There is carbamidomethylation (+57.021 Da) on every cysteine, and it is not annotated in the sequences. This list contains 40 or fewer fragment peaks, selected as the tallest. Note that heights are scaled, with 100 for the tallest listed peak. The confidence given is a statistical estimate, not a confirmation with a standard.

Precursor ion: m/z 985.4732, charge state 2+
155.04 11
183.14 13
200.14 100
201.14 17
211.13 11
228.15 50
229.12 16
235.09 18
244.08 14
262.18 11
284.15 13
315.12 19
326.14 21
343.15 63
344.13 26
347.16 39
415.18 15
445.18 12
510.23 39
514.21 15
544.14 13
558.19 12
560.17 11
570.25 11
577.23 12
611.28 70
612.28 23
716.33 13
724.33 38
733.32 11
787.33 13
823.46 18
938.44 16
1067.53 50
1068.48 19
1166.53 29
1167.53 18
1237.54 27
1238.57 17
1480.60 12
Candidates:
1. NIDFNEAVEDVITYAEK, 0.99
Mods: none
Share of listed intensity explained: 75%
Bonds covered: 12 of 16
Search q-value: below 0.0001
From protein: Uncharacterized protein (Tery_0837, Q117S4)
Residues: 174-190
Taxon: Trichodesmium erythraeum
What each peak is: 200.14 is a2, 211.13 is b2-NH3, 228.15 is b2, 315.12 is a3, 326.14 is b3-NH3, 343.15 is b3, 347.16 is y3, 510.23 is y4, 611.28 is y5, 612.28 is y5 iso1, 716.33 is b6-NH3, 724.33 is y6, 733.32 is b6, 787.33 is b7-NH3, 823.46 is y7, 938.44 is y8, 1067.53 is y9, 1068.48 is y9 iso1, 1166.53 is y10, 1167.53 is y10 iso1, 1237.54 is y11, 1238.57 is y11 iso1, 1480.60 is y13

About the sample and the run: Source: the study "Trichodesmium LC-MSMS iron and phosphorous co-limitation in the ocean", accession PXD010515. The sample comes from Trichodesmium erythraeum IMS101. Recorded for this sample: strain: IMS101. Digestion protease: trypsin. The spectra were recorded on Orbitrap Fusion. Fragments were measured at unit resolution, so match them within 0.5 m/z.